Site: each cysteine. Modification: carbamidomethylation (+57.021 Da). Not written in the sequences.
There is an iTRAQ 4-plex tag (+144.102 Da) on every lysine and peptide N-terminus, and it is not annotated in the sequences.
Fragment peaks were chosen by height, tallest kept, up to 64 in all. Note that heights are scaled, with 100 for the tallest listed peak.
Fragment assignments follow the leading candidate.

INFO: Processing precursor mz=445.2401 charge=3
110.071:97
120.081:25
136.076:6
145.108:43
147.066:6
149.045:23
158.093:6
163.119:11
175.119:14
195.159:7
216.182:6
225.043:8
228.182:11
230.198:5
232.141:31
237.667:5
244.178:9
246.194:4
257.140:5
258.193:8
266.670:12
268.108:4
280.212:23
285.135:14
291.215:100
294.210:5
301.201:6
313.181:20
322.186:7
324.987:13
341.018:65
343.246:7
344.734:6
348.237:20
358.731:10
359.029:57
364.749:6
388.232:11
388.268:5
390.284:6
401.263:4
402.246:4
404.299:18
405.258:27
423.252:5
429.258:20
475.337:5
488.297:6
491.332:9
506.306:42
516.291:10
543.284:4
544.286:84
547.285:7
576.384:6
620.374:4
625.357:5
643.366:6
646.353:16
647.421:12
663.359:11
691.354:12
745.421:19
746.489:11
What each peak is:
110.071 Imm-H
120.081 Imm-F
145.108 whole tag
230.198 a(1)
257.140 internal FH-28
258.193 b(1)
285.135 internal FH
291.215 y(1)
313.181 y(4)-18(2+)
322.186 y(4)(2+)
388.232 y(2)-17
401.263 a(3)
405.258 y(2)
429.258 b(3)
488.297 y(3)-18
506.306 y(3)
516.291 a(4)
544.286 b(4)
625.357 y(4)-18
643.366 y(4)
663.359 a(5)
691.354 b(5)
Rank 1: LGNDFHTNK - confident
Mods: only the fixed ones
Elemental formula: C53[13C]6H92N16[15N]2O17
Explained intensity: 52%
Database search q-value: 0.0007
Observed mass: 1332.698 Da
Order taken from the database: G2-N3

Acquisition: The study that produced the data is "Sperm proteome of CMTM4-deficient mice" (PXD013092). Organism: Mus musculus. Cmtm4 knockout mice made by CRISPR-Cas9 show male infertility. Sperm proteins from pooled knockout and wild-type mice were compared by iTRAQ-labelled quantitative proteomics. Conditions of this sample: material: sperm; itraq mix: Cmtm4 knockout and wild type. enzyme=trypsin. The instrument used was Q Exactive.